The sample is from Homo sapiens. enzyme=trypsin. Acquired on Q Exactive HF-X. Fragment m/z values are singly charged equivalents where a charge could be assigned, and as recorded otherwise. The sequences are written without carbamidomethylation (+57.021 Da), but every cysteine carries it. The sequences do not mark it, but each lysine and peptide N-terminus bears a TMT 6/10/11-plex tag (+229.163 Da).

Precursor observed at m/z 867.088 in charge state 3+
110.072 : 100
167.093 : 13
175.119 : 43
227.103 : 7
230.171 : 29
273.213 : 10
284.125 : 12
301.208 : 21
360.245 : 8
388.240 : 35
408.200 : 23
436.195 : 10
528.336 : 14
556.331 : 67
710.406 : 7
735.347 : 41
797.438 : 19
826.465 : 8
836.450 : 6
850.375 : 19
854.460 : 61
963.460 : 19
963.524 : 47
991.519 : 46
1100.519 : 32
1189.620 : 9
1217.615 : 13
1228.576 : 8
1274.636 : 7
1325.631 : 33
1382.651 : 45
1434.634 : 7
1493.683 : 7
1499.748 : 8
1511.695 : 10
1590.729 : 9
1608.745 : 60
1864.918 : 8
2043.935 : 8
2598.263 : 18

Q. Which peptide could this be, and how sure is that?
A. ASPAPGSGHPEGPGAHLDMNSLDR (high)

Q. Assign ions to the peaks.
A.
110.072 imm H
175.119 y1
227.103 internal PE
230.171 cleaved tag
273.213 a1
284.125 internal PEG
301.208 b1
360.245 a2
388.240 b2
436.195 internal PGSGH
528.336 a4
556.331 b4
710.406 b6
735.347 y6
797.438 b7
826.465 a8
836.450 b8-H2O
850.375 y7
854.460 b8
963.460 y8
963.524 a9
991.519 b9
1100.519 y9
1189.620 a11
1217.615 b11
1228.576 y11
1274.636 b12
1325.631 y12
1382.651 y13
1493.683 y14-H2O
1499.748 b15
1511.695 y14
1590.729 y15-H2O
1608.745 y15
1864.918 b18
2043.935 y20

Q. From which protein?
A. Mitochondrial import receptor subunit TOM70 (TOMM70, O94826), residues 90 to 113.